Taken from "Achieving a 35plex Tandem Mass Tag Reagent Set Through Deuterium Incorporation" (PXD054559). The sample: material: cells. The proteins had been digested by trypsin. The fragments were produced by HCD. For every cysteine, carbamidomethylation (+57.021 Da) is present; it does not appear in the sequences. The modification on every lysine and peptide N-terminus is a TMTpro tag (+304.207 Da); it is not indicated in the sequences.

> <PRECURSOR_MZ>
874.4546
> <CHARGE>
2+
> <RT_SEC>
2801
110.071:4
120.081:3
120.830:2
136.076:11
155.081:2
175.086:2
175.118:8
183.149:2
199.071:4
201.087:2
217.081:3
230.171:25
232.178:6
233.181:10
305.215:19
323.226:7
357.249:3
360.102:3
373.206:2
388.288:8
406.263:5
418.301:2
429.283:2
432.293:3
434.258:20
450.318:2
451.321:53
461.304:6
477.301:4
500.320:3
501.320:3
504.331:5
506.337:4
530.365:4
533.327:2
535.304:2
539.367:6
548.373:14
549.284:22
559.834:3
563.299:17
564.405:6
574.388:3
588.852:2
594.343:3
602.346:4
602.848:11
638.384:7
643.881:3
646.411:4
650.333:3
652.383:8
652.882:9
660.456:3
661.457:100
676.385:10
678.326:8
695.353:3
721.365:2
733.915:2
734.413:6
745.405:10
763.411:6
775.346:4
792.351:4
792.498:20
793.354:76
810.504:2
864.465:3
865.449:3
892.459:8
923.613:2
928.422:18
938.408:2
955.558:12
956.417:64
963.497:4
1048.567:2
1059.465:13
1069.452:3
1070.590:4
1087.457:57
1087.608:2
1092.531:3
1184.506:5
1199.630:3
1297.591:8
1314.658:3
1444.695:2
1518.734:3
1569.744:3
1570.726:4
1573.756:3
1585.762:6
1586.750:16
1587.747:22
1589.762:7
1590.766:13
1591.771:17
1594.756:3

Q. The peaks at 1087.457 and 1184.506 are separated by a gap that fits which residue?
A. The interval measures 97.049 and matches proline (P), residue mass 97.053.

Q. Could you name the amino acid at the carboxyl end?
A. K = lysine.

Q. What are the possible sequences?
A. EDEDYMPIK (99%)

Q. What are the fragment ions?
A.
Y immonium: 136.076
intact tag: 305.215
internal DED: 360.102
a(1): 406.263
b(1): 434.258
y(1): 451.321
b(2): 549.284
y(2): 564.405
a(3): 650.333
y(3): 661.457
b(3): 678.326
b(4)-H2O: 775.346
y(4): 792.498
b(4): 793.354
parent-H2O^2: 865.449
a(5): 928.422
b(5)-H2O: 938.408
y(5): 955.558
b(5): 956.417
a(6): 1059.465
b(6)-H2O: 1069.452
y(6): 1070.590
b(6): 1087.457
b(7): 1184.506
y(7): 1199.630
b(8): 1297.591
y(8): 1314.658

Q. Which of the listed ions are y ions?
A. y1, y2, y3, y4, y5, y6, y7 and y8.

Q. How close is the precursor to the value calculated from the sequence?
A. Referenced to the computed m/z of 874.4570, the error is -2.8 ppm.

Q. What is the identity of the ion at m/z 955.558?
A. What appears at m/z 955.558 is y(5), namely the last 5 residues (YMPIK), charge 1+.